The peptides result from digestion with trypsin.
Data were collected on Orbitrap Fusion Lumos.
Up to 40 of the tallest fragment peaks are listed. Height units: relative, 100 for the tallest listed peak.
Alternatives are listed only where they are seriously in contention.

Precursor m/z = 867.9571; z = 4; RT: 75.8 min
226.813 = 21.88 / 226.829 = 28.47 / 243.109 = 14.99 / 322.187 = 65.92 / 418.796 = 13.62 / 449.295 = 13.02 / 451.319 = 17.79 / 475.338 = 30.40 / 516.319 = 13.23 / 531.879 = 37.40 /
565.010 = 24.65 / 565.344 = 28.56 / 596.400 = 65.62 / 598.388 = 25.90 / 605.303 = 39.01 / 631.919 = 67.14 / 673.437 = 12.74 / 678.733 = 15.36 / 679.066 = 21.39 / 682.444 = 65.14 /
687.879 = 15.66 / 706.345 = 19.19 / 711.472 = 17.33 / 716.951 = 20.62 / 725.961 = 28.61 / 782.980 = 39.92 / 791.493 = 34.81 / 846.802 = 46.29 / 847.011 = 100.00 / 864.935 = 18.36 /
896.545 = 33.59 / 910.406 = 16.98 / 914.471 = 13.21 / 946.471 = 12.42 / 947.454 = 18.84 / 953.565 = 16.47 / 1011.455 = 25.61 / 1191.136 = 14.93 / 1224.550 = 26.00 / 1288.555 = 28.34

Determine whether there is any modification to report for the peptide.
Modified: yes (a TMTpro tag on the N-terminus, a TMTpro tag on K1 and oxidation on M20).

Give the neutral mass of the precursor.
The expression (m/z − 1.00728) × 4 evaluates to 3467.799 Da.

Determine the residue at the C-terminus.
R = arginine.

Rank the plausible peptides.
#1 (+304.21)-K(+304.21)VLIEATSNQVNQFGGYTGM(+15.99)TPADFR [0.99]

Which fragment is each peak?
847.011: b10(2+), 631.919: b6(2+), 322.187: y2, 596.400: b5(2+), 682.444: b7(2+), 782.980: b9(2+), 605.303: y5, 531.879: b4(2+), 896.545: b11(2+), 475.338: b3(2+), 725.961: b8(2+), 1288.555: y12, 1011.455: y9, 716.951: b8-H2O(2+), 706.345: y6, 947.454: y9-CH4SO, 910.406: y8, 953.565: b12(2+), 243.109: internal NQ, 418.796: b2(2+), 673.437: b7-H2O(2+)

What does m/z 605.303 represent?
The ion at m/z 605.303 is y5, corresponding to the last 5 residues (PADFR), charge 1+.

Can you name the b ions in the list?
b2, b3, b4, b5, b6, b7, b8, b9, b10, b11 and b12.

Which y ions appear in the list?
y2, y5, y6, y8, y9 and y12.